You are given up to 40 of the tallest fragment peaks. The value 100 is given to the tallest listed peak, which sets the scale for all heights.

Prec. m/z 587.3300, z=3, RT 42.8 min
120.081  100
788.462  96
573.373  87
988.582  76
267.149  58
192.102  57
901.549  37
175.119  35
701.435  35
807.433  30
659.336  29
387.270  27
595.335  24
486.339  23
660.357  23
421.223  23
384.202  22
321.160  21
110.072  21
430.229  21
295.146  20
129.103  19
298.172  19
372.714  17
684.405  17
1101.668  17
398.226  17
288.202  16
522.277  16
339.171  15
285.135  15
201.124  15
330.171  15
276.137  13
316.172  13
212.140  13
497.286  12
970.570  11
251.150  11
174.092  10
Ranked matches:
#1 M[Oxidation]KVFHLSLSQSVVLR	probable
Modified residues: oxidation on M1 | Elemental formula: C79H134N22O21S | Calculated mass: 1758.9815 Da | Matched intensity: 74% | Cleavages seen: 12 of 14 | Source protein: U6 snRNA phosphodiesterase 1 (USB1, Q9BQ65) | Location: 116-130 | Protein's organism: Homo sapiens | Measured neutral mass: 1758.968 Da
Peak assignments: 175.119 y(1) +R, 288.202 y(2) +L, 387.270 y(3) +V, 486.339 y(4) +V, 573.373 y(5) +S, 701.435 y(6) +Q, 788.462 y(7) +S, 901.549 y(8) +L, 988.582 y(9) +S, 1101.668 y(10) +L, 276.137 b(2) +M[Oxidation]K, 522.277 b(4) +VF, 659.336 b(5) +H, 330.171 b(5)++, 430.229 b(7)++ +LS, 684.405 y(6)-NH3, 970.570 y(9)-H2O, 212.140 b(2)-CH4SO, 595.335 b(5)-CH4SO, 321.160 b(5)-H2O++, 421.223 b(7)-H2O++, 201.124 int. LS, 251.150 int. HL, 285.135 int. FH, 384.202 int. VFH, 497.286 int. VFHL, 110.072 imm H, 120.081 imm F

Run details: Species: Homo sapiens. enzyme=trypsin. Dissociation method: HCD.